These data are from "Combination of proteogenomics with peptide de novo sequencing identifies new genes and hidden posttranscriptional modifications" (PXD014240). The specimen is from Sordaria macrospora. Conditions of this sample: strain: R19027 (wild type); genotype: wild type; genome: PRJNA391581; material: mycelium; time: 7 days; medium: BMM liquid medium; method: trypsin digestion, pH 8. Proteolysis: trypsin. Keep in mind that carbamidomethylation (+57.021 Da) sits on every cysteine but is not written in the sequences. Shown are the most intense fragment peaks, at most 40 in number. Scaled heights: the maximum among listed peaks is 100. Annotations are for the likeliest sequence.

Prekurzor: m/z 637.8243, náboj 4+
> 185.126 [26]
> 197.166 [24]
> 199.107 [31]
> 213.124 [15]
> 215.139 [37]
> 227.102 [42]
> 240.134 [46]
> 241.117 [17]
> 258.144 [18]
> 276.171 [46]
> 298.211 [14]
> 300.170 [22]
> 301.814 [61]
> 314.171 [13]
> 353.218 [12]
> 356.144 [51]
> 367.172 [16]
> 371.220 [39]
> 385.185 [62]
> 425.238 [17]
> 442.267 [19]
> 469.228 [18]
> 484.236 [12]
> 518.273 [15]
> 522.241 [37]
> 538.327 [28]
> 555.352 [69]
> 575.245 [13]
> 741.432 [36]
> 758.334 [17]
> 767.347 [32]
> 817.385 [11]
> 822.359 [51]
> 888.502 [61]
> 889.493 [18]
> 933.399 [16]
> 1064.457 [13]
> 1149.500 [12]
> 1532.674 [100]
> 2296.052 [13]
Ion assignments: y4 at 385.185, y5 at 522.241, y7 at 822.359, y9 at 1064.457, y13 at 1532.674, b2 at 258.144, b4 at 442.267, b5 at 555.352, b6 at 741.432, b6^2 at 371.220, b7 at 888.502, y4-18 at 367.172, y8-17 at 933.399, y13-17^2 at 758.334, b2-18 at 240.134, b2-17 at 241.117, b3-18 at 353.218, b4-17 at 425.238, b4-17^2 at 213.124, b5-17 at 538.327, int PE-28 at 199.107, int PE at 227.102, int FK at 276.171, int IAL at 298.211, int LW at 300.170, int EIA at 314.171, int PEE at 356.144, int PEEL at 469.228, int WNHH at 575.245
Top hit: KEIALWFKPEELNQWNHHSAA, probability 0.99
Modified residues: none
Theoretical neutral mass: 2547.2659 Da
Intensity explained: 78%
Backbone bonds with an ion: 10 of 20
From protein: Nucleoside diphosphate kinase (SMACR_04392, A0A8S8ZKY4)
Position in protein: 254-274
Observed mass: 2547.268 Da
Termini: one end was not made by the enzyme